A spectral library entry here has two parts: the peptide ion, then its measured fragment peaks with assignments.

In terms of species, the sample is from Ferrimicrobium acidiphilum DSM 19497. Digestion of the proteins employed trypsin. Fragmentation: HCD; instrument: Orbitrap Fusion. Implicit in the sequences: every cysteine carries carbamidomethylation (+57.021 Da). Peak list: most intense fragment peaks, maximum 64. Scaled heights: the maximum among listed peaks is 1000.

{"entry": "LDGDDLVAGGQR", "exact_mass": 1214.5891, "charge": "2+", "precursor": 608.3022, "data": {"122.500": 12,"173.055": [11, "int. DG"],"173.385": 24,"173.404": 27,"175.119": [34, "y1"],"183.113": 72,"201.123": [122, "a2"],"229.118": [220, "b2"],"286.140": [53, "b3"],"288.083": [65, "int. DGD"],"303.177": [18, "y2"],"311.173": 12,"328.188": [23, "int. DLV"],"360.200": [60, "y3"],"373.171": [33, "a4"],"383.158": [32, "b4-H2O"],"385.099": 17,"401.167": [129, "b4"],"403.110": [88, "int. DGDD"],"417.221": [385, "y4"],"417.285": 16,"452.174": 11,"470.189": 53,"471.167": 14,"471.236": [14, "y5-NH3"],"472.240": 22,"480.176": 20,"482.230": 16,"486.258": 10,"488.258": [1000, "y5"],"494.244": [10, "y10++"],"498.184": [127, "b5-H2O"],"500.235": 47,"514.254": 15,"516.195": [217, "b5"],"565.265": 10,"570.237": 21,"571.277": 15,"583.274": 37,"584.262": 41,"587.327": [733, "y6"],"593.258": 11,"597.254": 43,"598.248": 11,"599.300": [40, "parent-H2O++"],"601.285": [75, "a6"],"611.269": [53, "b6-H2O"],"615.263": 93,"629.279": [96, "b6"],"668.292": 11,"682.318": 11,"683.326": 22,"686.301": 30,"700.411": [263, "y7"],"710.339": [37, "b7-H2O"],"728.347": [61, "b7"],"799.387": [26, "b8"],"815.439": [247, "y8"],"930.467": [94, "y9"],"970.479": 12,"987.487": [570, "y10"],"1084.494": [20, "y11-H2O"],"1102.512": [407, "y11"],"1112.493": 39}}
Estimated probability: 0.99

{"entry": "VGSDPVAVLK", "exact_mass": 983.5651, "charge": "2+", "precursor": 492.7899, "data": {"105.550": 36,"120.059": 49,"127.229": 51,"129.102": [133, "a2"],"147.112": [95, "y1"],"148.060": 97,"157.097": [376, "b2"],"173.393": 558,"175.087": 345,"199.107": 112,"220.347": 56,"244.131": [89, "b3"],"252.050": 68,"260.196": [113, "y2"],"272.140": 94,"313.716": [175, "y6++"],"324.094": 65,"339.243": 90,"341.145": [82, "b4-H2O"],"359.159": [109, "b4"],"359.266": [85, "y3"],"367.236": [146, "int. PVAV"],"371.230": [77, "y7++"],"379.707": 106,"430.304": [97, "y4"],"434.252": [159, "y9-H2O++"],"480.323": [74, "int. PVAVL"],"520.255": 124,"529.377": [82, "y5"],"538.266": 410,"618.288": 99,"626.313": [176, "b7"],"626.426": [1000, "y6"],"636.314": 85,"739.401": 112,"741.453": [186, "y7"],"828.486": [303, "y8"],"867.499": [161, "y9-H2O"],"885.506": [973, "y9"]}}
Estimated probability: 0.99